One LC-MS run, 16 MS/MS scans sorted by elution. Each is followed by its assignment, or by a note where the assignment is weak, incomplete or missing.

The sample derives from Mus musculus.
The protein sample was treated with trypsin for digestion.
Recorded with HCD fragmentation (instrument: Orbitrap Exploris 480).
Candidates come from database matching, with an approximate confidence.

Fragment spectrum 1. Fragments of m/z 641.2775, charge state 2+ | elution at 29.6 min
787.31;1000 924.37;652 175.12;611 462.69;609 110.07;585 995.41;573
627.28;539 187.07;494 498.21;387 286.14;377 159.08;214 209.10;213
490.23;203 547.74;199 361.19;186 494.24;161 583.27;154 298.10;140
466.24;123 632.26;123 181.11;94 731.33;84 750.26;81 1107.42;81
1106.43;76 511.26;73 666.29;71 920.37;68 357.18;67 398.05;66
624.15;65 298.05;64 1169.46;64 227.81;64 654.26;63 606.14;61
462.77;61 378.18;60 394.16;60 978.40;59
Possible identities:
1. DAVAHC[Carbamidomethyl]HEADR picked at isotope +1 (prob. 99%)
PTMs: carbamidomethylation on C6 | Matched intensity: 90%
Fragment ions: 110.07 = H immonium | 159.08 = a2 | 175.12 = y1 | 181.11 = int(AH-CO) | 187.07 = b2 | 209.10 = int(AH) | 286.14 = b3 | 298.10 = int(HC[Carbamidomethyl]) | 357.18 = b4 | 361.19 = y3 | 394.16 = y6++ | 462.69 = y7++ | 466.24 = a5 | 490.23 = y4 | 494.24 = b5 | 498.21 = y8++ | 547.74 = y9++ | 583.27 = y10++ | 627.28 = y5 | 632.26 = p-NH3++ | 654.26 = b6 | 787.31 = y6 | 920.37 = b8 | 924.37 = y7 | 995.41 = y8 | 1106.43 = b10 | 1107.42 = b10 iso1

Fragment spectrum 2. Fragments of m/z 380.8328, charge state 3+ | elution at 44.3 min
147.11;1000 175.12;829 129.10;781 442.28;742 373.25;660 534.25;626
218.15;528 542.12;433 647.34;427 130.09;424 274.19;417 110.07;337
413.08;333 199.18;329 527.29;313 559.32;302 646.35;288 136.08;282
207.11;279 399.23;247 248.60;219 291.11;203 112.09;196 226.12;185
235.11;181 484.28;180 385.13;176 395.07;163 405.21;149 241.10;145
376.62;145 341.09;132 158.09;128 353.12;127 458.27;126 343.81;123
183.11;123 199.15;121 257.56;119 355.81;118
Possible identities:
1. KDDEVQVVR with an iron(III) ion in place of three protons (+52.911 Da) (unlocalised) (prob. 40%)
Fragment ions: 112.09 = R-NH3 immonium | 158.09 = y1-NH3 | 175.12 = y1 | 274.19 = y2 | 373.25 = y3 | 484.28 = y4-NH3

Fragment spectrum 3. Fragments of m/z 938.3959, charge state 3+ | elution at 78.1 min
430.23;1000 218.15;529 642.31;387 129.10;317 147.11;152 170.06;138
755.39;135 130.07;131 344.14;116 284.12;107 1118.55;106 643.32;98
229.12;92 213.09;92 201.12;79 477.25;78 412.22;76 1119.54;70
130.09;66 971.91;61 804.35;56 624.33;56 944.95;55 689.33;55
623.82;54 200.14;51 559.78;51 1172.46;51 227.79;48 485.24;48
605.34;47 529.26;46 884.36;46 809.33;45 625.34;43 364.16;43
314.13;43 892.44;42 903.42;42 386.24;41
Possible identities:
1. IDDPTDSKPEDWDKPEHIPDPDAK, carrying an iron(III) ion in place of three protons (+52.911 Da) at an undetermined site (prob. 40%)
Fragment ions: 129.10 = y1-H2O | 130.09 = y1-NH3 | 147.11 = y1 | 200.14 = y2-H2O | 201.12 = a2 | 213.09 = int(DP) | 218.15 = y2 | 229.12 = b2 | 284.12 = int(PDA) | 314.13 = int(DPT) | 344.14 = b3 | 364.16 = int(PEH) | 412.22 = y4-H2O | 430.23 = y4 | 477.25 = int(PEHI) | 529.26 = int(PTDSK) | 559.78 = y10++ | 623.82 = y11++ | 624.33 = y11++ iso1 | 642.31 = y6 | 689.33 = int(PEHIPD) | 755.39 = y7 | 1118.55 = y10

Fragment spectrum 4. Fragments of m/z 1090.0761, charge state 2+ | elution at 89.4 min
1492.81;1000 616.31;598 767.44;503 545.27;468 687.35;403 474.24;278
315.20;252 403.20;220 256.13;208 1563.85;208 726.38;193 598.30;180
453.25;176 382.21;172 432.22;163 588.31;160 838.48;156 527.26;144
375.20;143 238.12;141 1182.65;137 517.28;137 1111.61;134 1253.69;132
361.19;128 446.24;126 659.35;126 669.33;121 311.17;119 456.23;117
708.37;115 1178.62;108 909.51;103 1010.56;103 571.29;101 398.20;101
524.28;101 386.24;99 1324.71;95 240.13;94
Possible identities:
1. PSAFAAAAPAAAATTAAPAAAAAPAK (prob. 99%)
PTMs: none | Matched intensity: 89%
Fragment ions: 238.12 = b3-H2O | 240.13 = int(AAP) | 256.13 = b3 | 311.17 = int(AAAP) | 315.20 = y3 | 361.19 = int(AFAA) | 375.20 = a4 | 382.21 = int(PAAAA) | 386.24 = y4 | 403.20 = b4 | 446.24 = a5 | 453.25 = int(PAAAAA) | 456.23 = b5-H2O | 474.24 = b5 | 517.28 = a6 | 527.26 = b6-H2O | 545.27 = b6 | 588.31 = a7 | 598.30 = b7-H2O | 616.31 = b7 | 659.35 = a8 | 669.33 = b8-H2O | 687.35 = b8 | 767.44 = y9 | 838.48 = y10 | 909.51 = y11 | 1010.56 = y12 | 1111.61 = y13 | 1182.65 = y14 | 1253.69 = y15 | 1324.71 = y16 | 1492.81 = y18 | 1563.85 = y19

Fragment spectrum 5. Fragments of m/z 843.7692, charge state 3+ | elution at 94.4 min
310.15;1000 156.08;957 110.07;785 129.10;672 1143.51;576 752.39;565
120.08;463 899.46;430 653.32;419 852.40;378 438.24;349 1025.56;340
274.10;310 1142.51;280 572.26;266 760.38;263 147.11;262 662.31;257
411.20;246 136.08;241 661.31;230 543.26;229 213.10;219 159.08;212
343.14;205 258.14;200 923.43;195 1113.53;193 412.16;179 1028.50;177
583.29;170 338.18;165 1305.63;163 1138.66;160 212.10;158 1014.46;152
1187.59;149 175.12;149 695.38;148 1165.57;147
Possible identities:
1. ALSDHHVYLEGTLLKPNMVTPGH (prob. 90%)
PTMs: none | Matched intensity: 51%
Fragment ions: 110.07 = H immonium | 136.08 = Y immonium | 156.08 = y1 | 159.08 = int(GT) | 212.10 = int(PN) | 213.10 = y2 | 310.15 = y3 | 343.14 = int(PNM) | 411.20 = y4 | 543.26 = int(PNMVT) | 583.29 = b10++ | 653.32 = b12-H2O++ | 661.31 = b6 | 662.31 = b12++ | 760.38 = b7 | 852.40 = y8 | 923.43 = b8 | 1165.57 = b10 | 1305.63 = b12-H2O

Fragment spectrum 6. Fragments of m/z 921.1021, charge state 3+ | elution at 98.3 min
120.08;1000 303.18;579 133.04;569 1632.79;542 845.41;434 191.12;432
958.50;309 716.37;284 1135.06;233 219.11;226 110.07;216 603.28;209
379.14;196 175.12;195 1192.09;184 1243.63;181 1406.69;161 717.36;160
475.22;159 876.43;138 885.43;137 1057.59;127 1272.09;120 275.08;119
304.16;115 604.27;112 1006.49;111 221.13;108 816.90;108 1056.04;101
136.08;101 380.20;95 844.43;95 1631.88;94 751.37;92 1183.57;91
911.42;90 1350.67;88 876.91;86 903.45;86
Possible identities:
1. FAC[Carbamidomethyl]NGTVIEHPEYGEVIQ[Deamidated]LQGDQR (prob. 90%)
2. FAC[Carbamidomethyl]NGTVIEHPEYGEVIQLQ[Deamidated]GDQR (prob. 5%)
PTMs: carbamidomethylation on C3 and deamidation on Q18 | Matched intensity: 86%
Fragment ions (top candidate): 110.07 = H immonium | 120.08 = F immonium | 133.04 = C(cam) immonium | 136.08 = Y immonium | 175.12 = y1 | 191.12 = a2 | 219.11 = b2 | 275.08 = int(C[Carbamidomethyl]N) | 303.18 = y2 | 379.14 = b3 | 380.20 = int(IEH) | 475.22 = y4 | 603.28 = y5 | 716.37 = y6 | 816.90 = y14++ | 845.41 = y7 | 876.43 = y15-H2O++ | 876.91 = y15-NH3++ | 885.43 = y15++ | 958.50 = y8 | 1006.49 = y17++ | 1056.04 = y18++ | 1135.06 = y20++ | 1183.57 = y21-NH3++ | 1192.09 = y21++ | 1243.63 = y11 | 1272.09 = y22++ | 1406.69 = y12 | 1632.79 = y14

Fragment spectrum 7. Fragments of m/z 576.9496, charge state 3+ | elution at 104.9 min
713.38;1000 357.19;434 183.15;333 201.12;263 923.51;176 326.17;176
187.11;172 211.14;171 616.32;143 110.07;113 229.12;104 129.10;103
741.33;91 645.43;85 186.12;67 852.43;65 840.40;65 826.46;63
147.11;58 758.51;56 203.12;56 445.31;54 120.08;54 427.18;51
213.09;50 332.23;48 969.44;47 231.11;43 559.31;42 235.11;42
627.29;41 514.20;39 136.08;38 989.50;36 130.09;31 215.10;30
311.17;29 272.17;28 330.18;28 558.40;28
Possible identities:
1. DVPDVDVHGPDWHLK (prob. 85%)
PTMs: none | Matched intensity: 14%
Fragment ions: 110.07 = H immonium | 129.10 = y1-H2O | 130.09 = y1-NH3 | 147.11 = y1 | 187.11 = a2 | 215.10 = b2 | 427.18 = b4 | 852.43 = y7 | 989.50 = y8

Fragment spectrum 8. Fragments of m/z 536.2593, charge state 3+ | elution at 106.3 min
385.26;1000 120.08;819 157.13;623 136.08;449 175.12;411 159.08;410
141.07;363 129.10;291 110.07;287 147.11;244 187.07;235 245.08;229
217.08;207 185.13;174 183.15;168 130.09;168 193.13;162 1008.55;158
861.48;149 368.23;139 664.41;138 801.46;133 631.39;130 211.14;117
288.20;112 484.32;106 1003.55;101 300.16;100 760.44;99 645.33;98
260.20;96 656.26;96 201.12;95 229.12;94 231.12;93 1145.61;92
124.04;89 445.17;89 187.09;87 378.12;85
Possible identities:
1. GEMMDLQ[Deamidated]HGSLFLK (prob. 75%)
2. GEMMDLQHGSLFLK picked at isotope +1 (prob. 5%)
Fragment ions (top candidate): 110.07 = H immonium | 120.08 = F immonium | 129.10 = y1-H2O | 130.09 = y1-NH3 | 147.11 = y1 | 159.08 = a2 | 187.07 = b2 | 260.20 = y2 | 378.12 = int(MMD) | 645.33 = y11++ | 664.41 = y6 | 801.46 = y7

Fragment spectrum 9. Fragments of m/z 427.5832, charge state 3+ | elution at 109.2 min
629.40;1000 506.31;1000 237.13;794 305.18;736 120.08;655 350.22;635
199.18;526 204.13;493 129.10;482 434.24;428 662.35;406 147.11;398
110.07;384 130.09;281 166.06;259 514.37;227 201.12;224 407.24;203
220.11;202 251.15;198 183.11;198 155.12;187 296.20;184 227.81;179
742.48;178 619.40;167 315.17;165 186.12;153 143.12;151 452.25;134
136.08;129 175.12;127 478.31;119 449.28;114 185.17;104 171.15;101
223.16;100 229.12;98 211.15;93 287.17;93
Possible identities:
1. VHLVGID[Dehydrated]IFTGK (prob. 70%)
2. VHLVGIDIFT[Dehydrated]GK (prob. 15%)
Fragment ions (top candidate): 110.07 = H immonium | 120.08 = F immonium | 129.10 = y1-H2O | 130.09 = y1-NH3 | 147.11 = y1 | 186.12 = y2-H2O | 204.13 = y2 | 223.16 = int(HL-CO) | 237.13 = b2 | 251.15 = int(HL) | 287.17 = y3-H2O | 305.18 = y3 | 350.22 = b3 | 407.24 = int(HLVG) | 434.24 = y4-H2O | 449.28 = b4 | 452.25 = y4 | 478.31 = a5 | 506.31 = b5 | 662.35 = y6

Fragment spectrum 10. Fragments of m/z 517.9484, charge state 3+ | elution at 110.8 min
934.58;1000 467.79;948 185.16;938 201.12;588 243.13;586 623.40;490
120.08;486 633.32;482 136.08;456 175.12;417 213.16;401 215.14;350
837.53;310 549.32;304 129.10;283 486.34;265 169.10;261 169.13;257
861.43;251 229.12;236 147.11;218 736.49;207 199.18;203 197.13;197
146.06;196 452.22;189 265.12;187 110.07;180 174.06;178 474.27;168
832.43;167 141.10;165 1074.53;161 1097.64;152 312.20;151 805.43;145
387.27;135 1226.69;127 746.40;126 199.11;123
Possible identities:
1. VPPAINQFT[Dehydrated]QALDR (prob. 35%)
Fragment ions: 120.08 = F immonium | 169.13 = a2 | 175.12 = y1 | 197.13 = b2 | 474.27 = y4 | 832.43 = y7 | 1074.53 = y9

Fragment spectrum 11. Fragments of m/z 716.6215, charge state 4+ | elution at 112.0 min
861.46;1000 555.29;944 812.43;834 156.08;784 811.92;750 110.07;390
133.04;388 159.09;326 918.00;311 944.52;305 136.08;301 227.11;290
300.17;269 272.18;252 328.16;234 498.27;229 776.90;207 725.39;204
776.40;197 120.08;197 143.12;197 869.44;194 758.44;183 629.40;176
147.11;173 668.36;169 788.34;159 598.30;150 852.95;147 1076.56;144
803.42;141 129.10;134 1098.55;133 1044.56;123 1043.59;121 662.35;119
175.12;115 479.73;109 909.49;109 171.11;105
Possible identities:
1. WLLQHTEYRPQVAVIC[Carbamidomethyl]GSGLGGLTAH (prob. 99%)
PTMs: carbamidomethylation on C16 | Matched intensity: 79%
Fragment ions: 110.07 = H immonium | 133.04 = C(cam) immonium | 136.08 = Y immonium | 143.12 = int(VA-CO) | 156.08 = y1 | 159.09 = W immonium | 171.11 = int(VA) | 227.11 = y2 | 272.18 = a2 | 300.17 = b2 | 328.16 = y3 | 498.27 = y5 | 555.29 = y6 | 725.39 = y8 | 776.40 = b12++ | 776.90 = b12++ iso1 | 803.42 = b13-NH3++ | 811.92 = b13++ | 812.43 = y9 | 852.95 = b14-NH3++ | 861.46 = b14++ | 869.44 = y10 | 909.49 = b15-NH3++ | 918.00 = b15++ | 1098.55 = b19++

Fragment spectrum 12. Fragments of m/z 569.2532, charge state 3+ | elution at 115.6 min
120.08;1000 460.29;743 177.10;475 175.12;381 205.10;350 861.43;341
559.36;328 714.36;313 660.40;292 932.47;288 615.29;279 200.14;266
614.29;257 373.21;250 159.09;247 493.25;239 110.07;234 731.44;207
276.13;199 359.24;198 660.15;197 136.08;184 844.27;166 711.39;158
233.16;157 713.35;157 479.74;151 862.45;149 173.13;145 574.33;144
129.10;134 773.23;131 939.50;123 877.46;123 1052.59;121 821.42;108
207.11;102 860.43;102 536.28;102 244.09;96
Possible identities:
1. FSNEEIAMATVTALR with an iron(III) ion in place of three protons (+52.911 Da); the site is not settled (prob. 90%)
Fragment ions: 120.08 = F immonium | 175.12 = y1 | 207.11 = a2 | 359.24 = y3 | 373.21 = int(ATVT) | 460.29 = y4 | 559.36 = y5 | 660.15 = b5 | 660.40 = y6 | 731.44 = y7 | 773.23 = b6 | 844.27 = b7

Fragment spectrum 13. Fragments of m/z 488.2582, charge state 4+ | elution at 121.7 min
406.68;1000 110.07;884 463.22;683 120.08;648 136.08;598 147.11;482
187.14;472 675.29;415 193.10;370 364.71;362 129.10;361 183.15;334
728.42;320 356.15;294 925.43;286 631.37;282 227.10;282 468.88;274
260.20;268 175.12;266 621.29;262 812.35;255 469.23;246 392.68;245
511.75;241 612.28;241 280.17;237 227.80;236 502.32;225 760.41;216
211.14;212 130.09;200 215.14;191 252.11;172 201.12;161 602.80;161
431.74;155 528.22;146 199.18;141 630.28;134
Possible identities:
1. HNFEFHLPLSPEELLK (prob. 99%)
PTMs: none | Matched intensity: 72%
Fragment ions: 110.07 = H immonium | 120.08 = F immonium | 129.10 = y1-H2O | 130.09 = y1-NH3 | 147.11 = y1 | 183.15 = int(LP-CO) | 187.14 = y3++ | 201.12 = int(LS) | 211.14 = int(LP) | 227.10 = int(PE) | 252.11 = b2 | 260.20 = y2 | 356.15 = int(PEE) | 364.71 = y6++ | 406.68 = b6++ | 463.22 = b7++ | 469.23 = int(PEEL) | 502.32 = y4 | 511.75 = b8++ | 528.22 = b4 | 602.80 = b10-H2O++ | 631.37 = y5 | 675.29 = b5 | 728.42 = y6 | 812.35 = b6 | 925.43 = b7

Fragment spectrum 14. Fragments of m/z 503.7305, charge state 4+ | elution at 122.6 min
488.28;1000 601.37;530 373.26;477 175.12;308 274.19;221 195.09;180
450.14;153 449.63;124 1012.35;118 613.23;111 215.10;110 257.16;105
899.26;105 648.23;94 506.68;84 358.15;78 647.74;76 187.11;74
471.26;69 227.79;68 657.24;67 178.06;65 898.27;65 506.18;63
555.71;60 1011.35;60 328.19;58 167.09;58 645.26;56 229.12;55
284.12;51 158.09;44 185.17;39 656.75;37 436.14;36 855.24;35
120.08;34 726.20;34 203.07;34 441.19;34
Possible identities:
1. GHYTEGAELVDSVLDVVR + an iron(III) ion in place of three protons (+52.911 Da) (site open) (prob. 90%)
Fragment ions: 158.09 = y1-NH3 | 167.09 = a2 | 175.12 = y1 | 187.11 = int(SV) | 195.09 = b2 | 203.07 = int(DS) | 215.10 = int(VD) | 229.12 = int(LD) | 257.16 = y2-NH3 | 274.19 = y2 | 328.19 = int(LVD) | 358.15 = b3 | 373.26 = y3 | 441.19 = b4-H2O | 449.63 = b8++ | 471.26 = y4-NH3 | 488.28 = y4 | 506.18 = b9++ | 555.71 = b10++ | 601.37 = y5 | 613.23 = b11++ | 645.26 = b6 | 647.74 = b12-H2O++ | 648.23 = b12-H2O++ iso1 | 656.75 = b12++ | 898.27 = b8 | 1011.35 = b9

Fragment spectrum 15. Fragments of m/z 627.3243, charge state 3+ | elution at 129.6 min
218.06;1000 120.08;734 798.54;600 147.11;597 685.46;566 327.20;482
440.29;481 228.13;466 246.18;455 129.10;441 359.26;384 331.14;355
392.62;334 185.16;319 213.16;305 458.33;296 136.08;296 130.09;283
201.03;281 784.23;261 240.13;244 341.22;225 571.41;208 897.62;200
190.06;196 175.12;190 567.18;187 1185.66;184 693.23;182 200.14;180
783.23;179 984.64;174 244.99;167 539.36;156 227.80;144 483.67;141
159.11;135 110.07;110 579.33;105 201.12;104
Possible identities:
1. GC[Carbamidomethyl]IVDANLSVLNLVIVK + an iron(III) ion in place of three protons (+52.911 Da) (site open) (prob. 90%)
Fragment ions: 129.10 = y1-H2O | 130.09 = y1-NH3 | 147.11 = y1 | 185.16 = int(IV-CO) | 190.06 = a2 | 200.14 = int(NL-CO) | 201.12 = int(LS) | 213.16 = int(IV) | 218.06 = b2 | 228.13 = int(NL) | 246.18 = y2 | 327.20 = int(VLN) | 331.14 = b3 | 341.22 = int(LNL) | 359.26 = y3 | 440.29 = int(VLNL) | 458.33 = y4 | 571.41 = y5 | 685.46 = y6 | 783.23 = b7 | 798.54 = y7 | 897.62 = y8 | 984.64 = y9

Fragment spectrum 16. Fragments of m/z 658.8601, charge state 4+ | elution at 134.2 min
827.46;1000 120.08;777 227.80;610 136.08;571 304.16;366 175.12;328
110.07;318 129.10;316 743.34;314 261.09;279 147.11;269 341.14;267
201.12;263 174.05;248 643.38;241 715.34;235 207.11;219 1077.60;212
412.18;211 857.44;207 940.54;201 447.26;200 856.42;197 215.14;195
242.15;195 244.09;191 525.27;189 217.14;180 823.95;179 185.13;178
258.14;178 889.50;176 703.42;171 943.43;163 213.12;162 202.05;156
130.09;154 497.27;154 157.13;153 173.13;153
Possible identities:
1. W[Dioxidation]LPAGDALLQMITIHLPSPVTAQK (prob. 40%)
Fragment ions: 110.07 = H immonium | 129.10 = y1-H2O | 130.09 = y1-NH3 | 147.11 = y1 | 244.09 = int(AGD) | 258.14 = y2-NH3 | 304.16 = a2 | 341.14 = int(PAGD) | 412.18 = int(PAGDA) | 447.26 = y4 | 497.27 = int(PVTAQ) | 525.27 = int(PAGDAL) | 643.38 = y6 | 715.34 = a7 | 743.34 = b7 | 823.95 = y15-NH3++ | 827.46 = y8 | 856.42 = b8 | 940.54 = y9 | 1077.60 = y10